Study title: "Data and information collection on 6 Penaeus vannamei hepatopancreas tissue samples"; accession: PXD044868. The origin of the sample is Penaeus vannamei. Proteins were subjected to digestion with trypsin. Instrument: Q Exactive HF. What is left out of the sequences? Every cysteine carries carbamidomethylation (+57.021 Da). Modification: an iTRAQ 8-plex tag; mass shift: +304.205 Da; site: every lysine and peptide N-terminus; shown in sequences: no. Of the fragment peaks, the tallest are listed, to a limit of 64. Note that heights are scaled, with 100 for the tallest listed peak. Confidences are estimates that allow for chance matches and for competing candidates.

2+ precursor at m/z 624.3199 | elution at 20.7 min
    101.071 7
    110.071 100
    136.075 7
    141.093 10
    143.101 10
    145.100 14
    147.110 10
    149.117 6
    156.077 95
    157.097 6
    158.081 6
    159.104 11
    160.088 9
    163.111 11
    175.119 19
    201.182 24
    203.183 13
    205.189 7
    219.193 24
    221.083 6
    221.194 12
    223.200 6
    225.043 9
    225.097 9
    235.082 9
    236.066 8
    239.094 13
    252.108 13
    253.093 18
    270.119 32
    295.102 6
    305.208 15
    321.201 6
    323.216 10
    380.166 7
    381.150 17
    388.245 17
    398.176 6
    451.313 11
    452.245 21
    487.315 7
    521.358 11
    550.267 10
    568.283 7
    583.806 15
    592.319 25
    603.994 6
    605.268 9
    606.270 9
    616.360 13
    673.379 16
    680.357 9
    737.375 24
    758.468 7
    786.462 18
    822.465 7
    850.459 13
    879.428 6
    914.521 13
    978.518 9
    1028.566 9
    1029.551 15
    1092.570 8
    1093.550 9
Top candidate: M(+15.99)VEGIQNH
Confidence: 99%
Mods: oxidation on M1 | Elemental formula: C45[13C]7H86N15[15N]O17S | Theoretical neutral mass: 1246.6283 Da | Precursor error: -2.4 ppm | Share of listed intensity explained: 54% | Cleavages seen: 6 of 7 | Protein match: thioredoxin-disulfide reductase (NADPH) (C7M84_005499, A0A3R7N326) | Residues: 201-208 | Organism: Penaeus vannamei
Peak identities:
156.08 y1
270.12 y2
398.18 y3
568.28 y5
452.25 b1
680.36 b3
737.38 b4
850.46 b5
978.52 b6
1092.57 b7
252.11 y2-H2O
253.09 y2-NH3
380.17 y3-H2O
381.15 y3-NH3
487.32 b2-CH4SO
616.36 b3-CH4SO
673.38 b4-CH4SO
786.46 b5-CH4SO
914.52 b6-CH4SO
1028.57 b7-CH4SO
822.47 a5
592.32 precursor-CH4SO^2
101.07 imm Q
110.07 imm H